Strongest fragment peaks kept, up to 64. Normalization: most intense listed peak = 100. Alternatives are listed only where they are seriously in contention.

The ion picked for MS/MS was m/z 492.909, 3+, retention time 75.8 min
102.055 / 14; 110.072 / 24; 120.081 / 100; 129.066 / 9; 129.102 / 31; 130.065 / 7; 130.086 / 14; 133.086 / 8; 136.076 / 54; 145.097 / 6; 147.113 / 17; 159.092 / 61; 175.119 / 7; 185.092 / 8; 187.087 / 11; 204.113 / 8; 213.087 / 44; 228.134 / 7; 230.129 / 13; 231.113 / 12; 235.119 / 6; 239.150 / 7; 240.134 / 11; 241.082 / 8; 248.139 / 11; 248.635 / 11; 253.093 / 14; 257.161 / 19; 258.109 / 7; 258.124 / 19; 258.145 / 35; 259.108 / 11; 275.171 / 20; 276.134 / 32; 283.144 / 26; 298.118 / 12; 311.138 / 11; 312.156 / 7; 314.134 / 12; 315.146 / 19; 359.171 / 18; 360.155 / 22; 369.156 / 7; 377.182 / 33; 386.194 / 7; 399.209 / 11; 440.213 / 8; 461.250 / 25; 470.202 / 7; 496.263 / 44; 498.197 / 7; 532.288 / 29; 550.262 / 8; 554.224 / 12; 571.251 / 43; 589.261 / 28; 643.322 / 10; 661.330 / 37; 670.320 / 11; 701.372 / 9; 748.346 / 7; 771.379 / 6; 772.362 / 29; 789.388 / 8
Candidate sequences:
* QFTPDVQEAWQK, probability 99%
Calculated monoisotopic mass: 1475.7045 Da
Matched intensity: 68%
Bond coverage: 9 of 11
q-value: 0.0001
Order not shown by the fragments: Q1-F2, P4-D5
Matched peaks: 120.08 is F immonium, 159.09 is W immonium, 213.09 is internal PD, 571.25 is b5-H2O, 661.33 is y5, 258.15 is y2-NH3, 377.18 is b3, 276.13 is b2, 129.10 is y1-H2O, 532.29 is y4, 772.36 is y6-NH3, 589.26 is b5, 461.25 is y3, 360.16 is b3-NH3, 275.17 is y2, 258.12 is b2-H2O, 315.15 is internal WQ, 257.16 is y2-H2O, 359.17 is b3-H2O, 147.11 is y1, 130.09 is y1-NH3, 102.06 is E immonium, 314.13 is internal TPD, 670.32 is b6-H2O, 259.11 is b2-NH3, 248.14 is a2, 643.32 is y5-H2O, 440.21 is internal PDVQ, 789.39 is y6, 185.09 is internal PD-CO, 386.19 is y6-H2O++, 258.11 is internal QE, 312.16 is internal PDV, 228.13 is internal VQ, 771.38 is y6-H2O

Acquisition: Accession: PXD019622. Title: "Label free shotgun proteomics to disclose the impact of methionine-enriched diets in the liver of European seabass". The sample was prepared from Dicentrarchus labrax. Sample details: material: liver; time: 85 days of feeding. Digest: trypsin. Recorded on Q Exactive.